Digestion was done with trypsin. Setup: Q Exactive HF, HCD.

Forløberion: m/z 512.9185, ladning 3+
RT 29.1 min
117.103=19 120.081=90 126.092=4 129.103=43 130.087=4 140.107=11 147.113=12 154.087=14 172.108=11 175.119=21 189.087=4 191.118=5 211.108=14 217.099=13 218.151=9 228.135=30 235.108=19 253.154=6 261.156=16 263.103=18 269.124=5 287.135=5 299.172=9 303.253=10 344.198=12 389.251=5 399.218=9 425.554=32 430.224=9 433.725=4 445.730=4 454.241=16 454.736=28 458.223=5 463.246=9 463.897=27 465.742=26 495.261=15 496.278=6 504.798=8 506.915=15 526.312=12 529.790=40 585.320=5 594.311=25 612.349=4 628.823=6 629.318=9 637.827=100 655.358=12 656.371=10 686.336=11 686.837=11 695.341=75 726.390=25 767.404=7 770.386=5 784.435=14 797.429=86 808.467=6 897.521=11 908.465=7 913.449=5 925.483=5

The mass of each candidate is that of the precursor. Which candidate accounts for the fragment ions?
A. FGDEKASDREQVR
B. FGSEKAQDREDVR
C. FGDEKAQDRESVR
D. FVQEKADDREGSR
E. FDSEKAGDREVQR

The peptide is FDSEKAGDREVQR (E). Matched b and y ions stand at 3 for A, 2 for B, 2 for C, 2 for D and 9 for E.

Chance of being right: 0.99
Marked peaks: 637.827: y11^2, 120.081: imm. F, 695.341: y12^2, 529.790: y9^2, 425.554: y11^3, 228.135: int(VQ), 463.897: y12^3, 465.742: y8^2, 594.311: y10^2, 175.119: y1, 235.108: a2, 263.103: b2, 506.915: parent-H2O^3, 344.198: y5^2, 686.837: y12-H2O^2 iso1, 686.336: y12-H2O^2, 430.224: y7^2, 629.318: y11-NH3^2, 628.823: y11-H2O^2, 913.449: y8-NH3